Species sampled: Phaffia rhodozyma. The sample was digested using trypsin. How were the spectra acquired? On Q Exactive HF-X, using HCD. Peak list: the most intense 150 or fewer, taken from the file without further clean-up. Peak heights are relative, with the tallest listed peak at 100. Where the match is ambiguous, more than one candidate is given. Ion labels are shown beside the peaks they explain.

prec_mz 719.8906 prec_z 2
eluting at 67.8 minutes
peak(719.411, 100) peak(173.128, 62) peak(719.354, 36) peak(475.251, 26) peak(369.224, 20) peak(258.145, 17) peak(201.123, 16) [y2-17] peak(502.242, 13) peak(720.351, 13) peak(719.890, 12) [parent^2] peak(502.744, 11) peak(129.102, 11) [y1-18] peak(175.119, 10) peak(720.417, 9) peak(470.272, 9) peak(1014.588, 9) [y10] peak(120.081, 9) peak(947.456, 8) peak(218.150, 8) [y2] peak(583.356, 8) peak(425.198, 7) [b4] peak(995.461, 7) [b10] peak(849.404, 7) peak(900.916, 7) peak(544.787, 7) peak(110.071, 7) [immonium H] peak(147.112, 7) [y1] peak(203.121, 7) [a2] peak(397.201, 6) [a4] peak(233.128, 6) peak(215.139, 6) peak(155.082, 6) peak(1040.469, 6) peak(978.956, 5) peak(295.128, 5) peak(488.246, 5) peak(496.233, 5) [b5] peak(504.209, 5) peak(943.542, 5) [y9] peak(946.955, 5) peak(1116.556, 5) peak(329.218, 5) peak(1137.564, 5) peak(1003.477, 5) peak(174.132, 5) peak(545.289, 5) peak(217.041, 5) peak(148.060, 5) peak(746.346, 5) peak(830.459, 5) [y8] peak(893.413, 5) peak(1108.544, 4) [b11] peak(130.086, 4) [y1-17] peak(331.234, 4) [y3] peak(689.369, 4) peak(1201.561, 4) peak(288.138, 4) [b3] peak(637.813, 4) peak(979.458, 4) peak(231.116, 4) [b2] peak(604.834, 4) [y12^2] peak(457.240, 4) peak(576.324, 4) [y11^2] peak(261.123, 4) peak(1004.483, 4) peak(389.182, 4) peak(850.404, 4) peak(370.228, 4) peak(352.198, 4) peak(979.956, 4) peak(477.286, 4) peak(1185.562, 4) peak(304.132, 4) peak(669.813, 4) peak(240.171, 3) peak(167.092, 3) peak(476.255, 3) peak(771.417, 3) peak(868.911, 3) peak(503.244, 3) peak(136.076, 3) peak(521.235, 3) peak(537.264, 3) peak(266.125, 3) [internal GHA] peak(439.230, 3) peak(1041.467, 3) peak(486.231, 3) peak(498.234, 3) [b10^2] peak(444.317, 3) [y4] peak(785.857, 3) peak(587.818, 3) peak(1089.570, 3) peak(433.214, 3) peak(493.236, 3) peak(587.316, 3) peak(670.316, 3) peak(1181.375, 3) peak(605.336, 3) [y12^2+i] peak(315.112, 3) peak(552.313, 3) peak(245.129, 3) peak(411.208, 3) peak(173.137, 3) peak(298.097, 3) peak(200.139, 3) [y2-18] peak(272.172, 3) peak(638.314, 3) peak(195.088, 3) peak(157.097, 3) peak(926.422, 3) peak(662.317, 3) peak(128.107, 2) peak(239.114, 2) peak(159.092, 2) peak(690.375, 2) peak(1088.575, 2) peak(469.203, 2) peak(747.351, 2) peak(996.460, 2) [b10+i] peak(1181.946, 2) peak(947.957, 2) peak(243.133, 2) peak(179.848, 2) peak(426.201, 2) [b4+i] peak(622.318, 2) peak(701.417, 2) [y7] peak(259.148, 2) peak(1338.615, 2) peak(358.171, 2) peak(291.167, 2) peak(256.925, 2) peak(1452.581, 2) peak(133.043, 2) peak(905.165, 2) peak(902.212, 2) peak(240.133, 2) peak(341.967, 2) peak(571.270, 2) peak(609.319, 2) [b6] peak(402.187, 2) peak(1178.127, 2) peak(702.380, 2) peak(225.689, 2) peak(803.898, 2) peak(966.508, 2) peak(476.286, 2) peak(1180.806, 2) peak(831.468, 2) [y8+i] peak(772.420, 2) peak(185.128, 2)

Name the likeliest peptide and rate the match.
  MVGHAIEAADILAK: 0.99